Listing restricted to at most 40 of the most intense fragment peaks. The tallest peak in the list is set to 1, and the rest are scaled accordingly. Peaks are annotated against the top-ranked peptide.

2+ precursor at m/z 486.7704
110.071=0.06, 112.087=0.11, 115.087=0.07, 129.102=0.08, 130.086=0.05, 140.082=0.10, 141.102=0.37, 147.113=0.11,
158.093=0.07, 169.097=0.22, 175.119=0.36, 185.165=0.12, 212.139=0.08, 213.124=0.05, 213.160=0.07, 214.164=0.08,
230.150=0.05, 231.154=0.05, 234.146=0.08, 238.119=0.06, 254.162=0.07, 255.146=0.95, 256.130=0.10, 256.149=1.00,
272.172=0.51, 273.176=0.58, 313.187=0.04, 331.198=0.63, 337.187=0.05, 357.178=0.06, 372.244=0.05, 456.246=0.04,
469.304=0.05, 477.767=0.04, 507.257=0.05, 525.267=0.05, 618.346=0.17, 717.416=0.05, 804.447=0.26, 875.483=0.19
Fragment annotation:
129.10 y1-H2O
130.09 y1-NH3
141.10 a2
147.11 y1
169.10 b2
234.15 y2
238.12 b3-H2O
256.13 b3
313.19 y3-H2O
331.20 y3
337.19 b4-H2O
477.77 precursor-H2O++
525.27 b6-H2O
618.35 y6
717.42 y7
804.45 y8
875.48 y9
Proposed sequence: PASVSTVPSK
Confidence: high, 99%
Modifications: none
Formula: C42H73N11O15
Calculated monoisotopic mass: 971.5288 Da
Organism: Homo sapiens
Neutral mass: 971.526 Da

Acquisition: Species of origin: Homo sapiens. Conditions of this sample: strain: HEK293; material: immunoprecipitated MAVS protein gel band; genotype: MAVS overexpression (plasmid transfection); time: 24 h after transfection; extract: MAVS immunoprecipitation, in-gel trypsin digest. The peptides result from digestion with trypsin. MS instrument: Orbitrap Exploris 480 | fragmentation: HCD.